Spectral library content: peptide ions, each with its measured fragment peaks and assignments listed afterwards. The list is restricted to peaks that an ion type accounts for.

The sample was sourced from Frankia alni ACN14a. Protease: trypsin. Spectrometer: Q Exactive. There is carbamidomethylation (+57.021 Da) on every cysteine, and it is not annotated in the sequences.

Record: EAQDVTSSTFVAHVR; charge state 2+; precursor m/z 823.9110
173.092 41 a2
175.119 87 y1
183.077 92 b2-H2O
200.103 68 AQ internal
244.093 158 QD internal
274.187 65 y2
311.135 238 b3-H2O
315.129 54 AQD internal
329.145 51 b3
343.163 44 QDV internal
411.246 111 y3
426.161 321 b4-H2O
444.170 152 b4
482.283 208 y4
515.246 62 a5
525.230 48 b5-H2O
543.240 53 b5
581.352 91 y5
626.277 59 b6-H2O
714.862 46 y13-H2O++
728.420 131 y6
829.467 165 y7
916.500 246 y8
1003.532 460 y9
1086.570 46 y10-H2O
1087.560 51 y10-NH3
1104.579 999 y10
1203.647 196 y11
1318.676 241 y12
Est. probability: 0.99

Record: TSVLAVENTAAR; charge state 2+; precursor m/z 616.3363
86.097 158 L/I immonium
143.082 37 AA internal
161.092 101 a2
171.077 118 b2-H2O
175.119 208 y1
185.129 79 LA internal
185.165 129 VL-CO internal
187.108 48 SV internal
189.087 255 b2
213.160 107 VL internal
246.156 52 y2
270.145 744 b3-H2O
284.196 60 VLA internal
288.156 303 b3
300.193 33 SVL internal
401.241 71 b4
418.240 48 y4
454.266 82 b5-H2O
472.278 36 b5
532.284 213 y5
643.318 32 y6-H2O
661.327 455 y6
760.396 654 y7
814.412 43 y8-NH3
831.433 999 y8
944.517 609 y9
1043.586 89 y10
Est. probability: 0.99